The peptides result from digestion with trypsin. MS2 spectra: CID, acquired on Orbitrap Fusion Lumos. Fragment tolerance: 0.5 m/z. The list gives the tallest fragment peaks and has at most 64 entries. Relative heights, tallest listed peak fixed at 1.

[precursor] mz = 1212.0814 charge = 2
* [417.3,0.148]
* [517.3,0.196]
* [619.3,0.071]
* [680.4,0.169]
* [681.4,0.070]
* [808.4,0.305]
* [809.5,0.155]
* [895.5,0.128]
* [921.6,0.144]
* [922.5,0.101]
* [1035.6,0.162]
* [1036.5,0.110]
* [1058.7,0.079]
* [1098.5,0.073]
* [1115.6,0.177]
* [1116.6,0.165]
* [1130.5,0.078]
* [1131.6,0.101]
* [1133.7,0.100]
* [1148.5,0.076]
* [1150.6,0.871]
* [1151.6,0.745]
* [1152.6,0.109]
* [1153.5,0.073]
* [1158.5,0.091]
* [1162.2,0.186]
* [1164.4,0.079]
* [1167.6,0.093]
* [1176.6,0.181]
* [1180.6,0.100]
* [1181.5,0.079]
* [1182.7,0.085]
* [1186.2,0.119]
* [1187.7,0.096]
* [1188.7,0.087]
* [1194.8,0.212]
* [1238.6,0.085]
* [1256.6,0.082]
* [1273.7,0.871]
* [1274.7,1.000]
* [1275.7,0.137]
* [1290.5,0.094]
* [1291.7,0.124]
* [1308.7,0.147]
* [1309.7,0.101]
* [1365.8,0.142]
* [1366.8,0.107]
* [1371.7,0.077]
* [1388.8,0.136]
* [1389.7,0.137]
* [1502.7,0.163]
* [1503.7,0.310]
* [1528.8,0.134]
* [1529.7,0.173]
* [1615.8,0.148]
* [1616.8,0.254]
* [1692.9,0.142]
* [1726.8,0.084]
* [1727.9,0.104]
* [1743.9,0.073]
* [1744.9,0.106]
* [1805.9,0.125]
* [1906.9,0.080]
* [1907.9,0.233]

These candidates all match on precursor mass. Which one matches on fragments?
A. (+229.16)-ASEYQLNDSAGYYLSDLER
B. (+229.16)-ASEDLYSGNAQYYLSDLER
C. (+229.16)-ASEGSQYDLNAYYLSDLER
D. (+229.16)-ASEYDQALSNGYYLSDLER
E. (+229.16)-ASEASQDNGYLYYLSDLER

A = (+229.16)-ASEYQLNDSAGYYLSDLER.

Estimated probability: 0.99
Fragment annotation: 417.3 = y3; 517.3 = b3; 619.3 = y5; 680.4 = b4; 681.4 = b4 isotope; 808.4 = b5; 809.5 = b5 isotope; 895.5 = y7; 921.6 = b6; 922.5 = b6 isotope; 1035.6 = b7; 1036.5 = b7 isotope; 1058.7 = y8; 1098.5 = y9-NH3; 1115.6 = y9; 1133.7 = b8-NH3; 1150.6 = b8; 1151.6 = b8 isotope; 1256.6 = y11-NH3; 1273.7 = y11; 1291.7 = b10-NH3; 1308.7 = b10; 1309.7 = b10 isotope; 1365.8 = b11; 1366.8 = b11 isotope; 1371.7 = y12-NH3; 1388.8 = y12; 1389.7 = y12 isotope; 1502.7 = y13; 1528.8 = b12; 1615.8 = y14; 1726.8 = y15-NH3; 1727.9 = y15-NH3 isotope; 1743.9 = y15; 1906.9 = y16